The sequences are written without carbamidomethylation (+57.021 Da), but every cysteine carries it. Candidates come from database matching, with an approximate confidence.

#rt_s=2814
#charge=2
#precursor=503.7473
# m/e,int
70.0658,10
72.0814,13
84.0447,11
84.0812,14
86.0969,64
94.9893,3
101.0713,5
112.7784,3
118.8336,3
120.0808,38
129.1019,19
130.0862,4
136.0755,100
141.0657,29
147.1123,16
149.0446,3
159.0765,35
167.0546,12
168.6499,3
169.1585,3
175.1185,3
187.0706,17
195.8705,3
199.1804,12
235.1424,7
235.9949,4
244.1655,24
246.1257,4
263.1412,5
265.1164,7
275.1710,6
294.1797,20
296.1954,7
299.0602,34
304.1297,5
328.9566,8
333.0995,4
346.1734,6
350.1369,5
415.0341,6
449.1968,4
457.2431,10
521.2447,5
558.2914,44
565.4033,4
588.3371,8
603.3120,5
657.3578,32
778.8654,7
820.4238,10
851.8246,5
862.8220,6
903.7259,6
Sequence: ADYVTYFK (0.99)
PTMs: none
Elemental formula: C49H67N9O14
Monoisotopic mass: 1005.4807 Da
Precursor mass error: -0.7 ppm
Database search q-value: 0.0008
Neutral mass: 1005.480 Da
Interpreted peaks:
ion	m/z
y1+	147.1123
y2+	294.1797
y3+	457.2431
y4+	558.2914
y5+	657.3578
y6+	820.4238
b2+	187.0706
b3+	350.1369
b4+	449.1968
y1-H2O+	129.1019
y1-NH3+	130.0862
a2+	159.0765
internal TY	265.1164
V immonium	72.0814
K-NH3 immonium	84.0812
F immonium	120.0808
Y immonium	136.0755

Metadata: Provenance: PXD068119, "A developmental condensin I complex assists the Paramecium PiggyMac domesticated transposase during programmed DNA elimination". Derived from Paramecium tetraurelia. Proximity-labelled proteins separated in gel; plugs destained, reduced (DTT), alkylated (IAA), trypsin digested, ZipTip desalted; nano-LC C18 98-min gradient on Q Exactive Plus, positive mode, Top20 HCD DDA. The proteins had been digested by trypsin.